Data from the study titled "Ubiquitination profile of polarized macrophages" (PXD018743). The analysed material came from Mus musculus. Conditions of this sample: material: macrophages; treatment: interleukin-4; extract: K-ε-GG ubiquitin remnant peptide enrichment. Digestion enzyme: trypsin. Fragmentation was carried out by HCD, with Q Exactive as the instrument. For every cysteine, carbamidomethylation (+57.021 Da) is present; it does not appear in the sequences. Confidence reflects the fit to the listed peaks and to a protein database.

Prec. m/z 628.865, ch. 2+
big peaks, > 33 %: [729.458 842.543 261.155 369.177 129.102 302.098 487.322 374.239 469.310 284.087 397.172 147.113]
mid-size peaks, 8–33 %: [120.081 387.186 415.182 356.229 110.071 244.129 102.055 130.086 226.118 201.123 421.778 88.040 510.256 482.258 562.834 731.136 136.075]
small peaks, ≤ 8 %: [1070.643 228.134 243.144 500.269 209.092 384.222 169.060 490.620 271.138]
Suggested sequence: EGDIIK[GG]ILNK (very high, 99%)
Modifications: a diglycine remnant of ubiquitin on K6 | Formula: C55H97N15O18 | Monoisotopic mass: 1255.7136 Da | Intensity explained: 78% | Cleavages seen: 7 of 9 | Source protein: Proto-oncogene vav (Vav1, P27870) | Protein positions: 805-814 | Order not shown by the fragments: E1-D3
Peak assignments: y5 = 729.458, y6 = 842.543, y2 = 261.155, y1-H2O = 129.102, b3 = 302.098, y4 = 487.322, y3 = 374.239, y4-H2O = 469.310, b3-H2O = 284.087, b4-H2O = 397.172, y1 = 147.113, a4 = 387.186, b4 = 415.182, y3-H2O = 356.229, y2-NH3 = 244.129, a1 = 102.055, y1-NH3 = 130.086, y6++ = 421.778, immonium D = 88.040, b5-H2O = 510.256, internal-LN = 228.134, y2-H2O = 243.144, b2-H2O = 169.060